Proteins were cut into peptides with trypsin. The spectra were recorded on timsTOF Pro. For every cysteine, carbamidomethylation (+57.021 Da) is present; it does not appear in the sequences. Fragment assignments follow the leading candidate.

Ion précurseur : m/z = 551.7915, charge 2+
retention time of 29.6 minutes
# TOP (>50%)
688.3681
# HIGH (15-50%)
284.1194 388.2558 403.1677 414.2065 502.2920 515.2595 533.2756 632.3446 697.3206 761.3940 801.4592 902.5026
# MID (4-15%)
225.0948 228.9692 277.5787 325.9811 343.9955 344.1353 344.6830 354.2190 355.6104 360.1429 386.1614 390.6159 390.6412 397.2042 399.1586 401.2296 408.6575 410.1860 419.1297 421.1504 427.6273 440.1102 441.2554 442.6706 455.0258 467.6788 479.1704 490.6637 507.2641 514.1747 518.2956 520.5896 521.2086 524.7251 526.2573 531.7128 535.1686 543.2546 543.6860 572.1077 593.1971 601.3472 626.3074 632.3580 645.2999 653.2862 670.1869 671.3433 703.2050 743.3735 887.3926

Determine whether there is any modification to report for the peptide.
The answer is no.

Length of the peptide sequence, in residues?
A total of 9 residues.

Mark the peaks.
284.1194 b3-H2O+, 344.6830 y5++, 388.2558 y3+, 397.2042 b4-H2O+, 401.2296 y6++, 414.2065 int(LWN), 502.2920 y4+, 507.2641 y8-H2O++, 515.2595 int(TLWN), 671.3433 y5-NH3+, 688.3681 y5+, 697.3206 b6-H2O+, 801.4592 y6+, 902.5026 y7+

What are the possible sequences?
AETLWNIQK (almost certain, 99%)

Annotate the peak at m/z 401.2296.
What appears at m/z 401.2296 is y6++, namely the last 6 residues (LWNIQK), charge 2+.

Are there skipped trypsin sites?
None.